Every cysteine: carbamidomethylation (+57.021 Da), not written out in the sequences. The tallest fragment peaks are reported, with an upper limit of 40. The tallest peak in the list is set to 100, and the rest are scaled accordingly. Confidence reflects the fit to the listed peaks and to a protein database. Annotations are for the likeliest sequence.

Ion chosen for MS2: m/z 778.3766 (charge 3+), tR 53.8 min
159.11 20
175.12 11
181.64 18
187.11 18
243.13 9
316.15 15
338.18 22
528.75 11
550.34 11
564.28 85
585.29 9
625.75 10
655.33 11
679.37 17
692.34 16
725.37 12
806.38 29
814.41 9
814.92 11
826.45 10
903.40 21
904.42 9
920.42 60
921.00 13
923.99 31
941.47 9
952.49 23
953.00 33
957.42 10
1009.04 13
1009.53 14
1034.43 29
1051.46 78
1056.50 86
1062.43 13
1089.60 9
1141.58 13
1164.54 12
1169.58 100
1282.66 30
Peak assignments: y1 = 175.12, internal LE = 243.13, y2 = 338.18, b9(2+) = 528.75, b5 = 550.34, y4 = 564.28, b10(2+) = 585.29, b6 = 679.37, y5 = 692.34, y6 = 806.38, b7 = 826.45, y7-NH3 = 903.40, y7 = 920.42, b8 = 941.47, y8-NH3 = 1034.43, y8 = 1051.46, b9 = 1056.50, a10 = 1141.58, y9 = 1164.54, b10 = 1169.58, b11 = 1282.66
Leading candidate: VISHLEFDDLIMNNQPEYR
ID confidence: firm
Elemental formula: C103H157N27O33S
Calculated mass: 2332.1158 Da
Error: -3.3 ppm
Share of listed intensity explained: 69%
Cleavages seen: 13 of 18
Protein: Alcohol O-acetyltransferase 2 (ATF2, P53296)
Residues: 106-124
Precursor neutral mass: 2332.108 Da
Stretches of unproven order: V1-L5, P16-E17

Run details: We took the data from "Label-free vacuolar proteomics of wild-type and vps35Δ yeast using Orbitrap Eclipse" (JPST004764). The sample under study is from Saccharomyces cerevisiae. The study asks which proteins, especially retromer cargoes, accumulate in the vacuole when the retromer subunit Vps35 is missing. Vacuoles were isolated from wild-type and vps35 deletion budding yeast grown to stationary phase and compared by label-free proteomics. Experimental condition: strain: BY4741; material: isolated vacuoles; genotype: vps35 deletion; time: stationary phase. Enzyme: trypsin. Recorded with HCD fragmentation (instrument: Orbitrap Eclipse).